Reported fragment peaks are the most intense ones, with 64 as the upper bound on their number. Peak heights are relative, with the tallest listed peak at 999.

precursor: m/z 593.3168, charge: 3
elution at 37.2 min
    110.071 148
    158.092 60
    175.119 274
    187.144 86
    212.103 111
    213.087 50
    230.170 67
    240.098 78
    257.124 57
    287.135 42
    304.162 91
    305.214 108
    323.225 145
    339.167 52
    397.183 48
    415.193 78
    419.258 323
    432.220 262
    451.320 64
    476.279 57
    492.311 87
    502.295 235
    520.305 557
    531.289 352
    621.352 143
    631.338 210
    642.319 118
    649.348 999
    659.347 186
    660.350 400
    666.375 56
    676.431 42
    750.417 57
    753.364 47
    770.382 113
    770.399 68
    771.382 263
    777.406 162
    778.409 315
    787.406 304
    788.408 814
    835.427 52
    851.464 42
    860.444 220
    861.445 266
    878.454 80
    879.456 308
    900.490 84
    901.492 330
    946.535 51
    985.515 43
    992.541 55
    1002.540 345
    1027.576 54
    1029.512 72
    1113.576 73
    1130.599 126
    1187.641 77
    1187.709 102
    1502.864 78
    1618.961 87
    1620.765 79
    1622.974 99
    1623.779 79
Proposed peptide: [TMTpro]-NTEQTLQQVQER
Confidence: high, 99%
Calculated monoisotopic mass: 1776.9291 Da | Precursor mass error: -0.3 ppm | Cleavages seen: 11 of 11 | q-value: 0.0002 | Protein's organism: Rattus norvegicus
Marked peaks: 649.348 [b3]; 520.305 [b2]; 531.289 [y4]; 419.258 [b1]; 787.406 [y6]; 175.119 [y1]; 432.220 [y3]; 502.295 [b2-H2O]; 860.444 [b5-H2O]; 631.338 [b3-H2O]; 659.347 [y5]; 777.406 [b4]; 621.352 [a3]; 642.319 [y5-NH3]; 770.382 [y6-NH3]; 305.214 [intact tag]; 304.162 [y2]; 492.311 [a2]; 900.490 [y7]; 878.454 [b5]; 415.193 [y3-NH3]; 158.092 [y1-NH3]; 257.124 [internal QQ]; 287.135 [y2-NH3]

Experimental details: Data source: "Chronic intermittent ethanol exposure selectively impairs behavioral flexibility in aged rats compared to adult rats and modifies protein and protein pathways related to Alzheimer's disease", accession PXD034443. Species: Rattus norvegicus. Conditions of this sample: material: hippocampus; time: aged (70 weeks old at start); tmt mix: ethanol gavage and water gavage rats; fraction: 12. The proteins had been digested by trypsin. For these measurements the instrument was Q Exactive HF.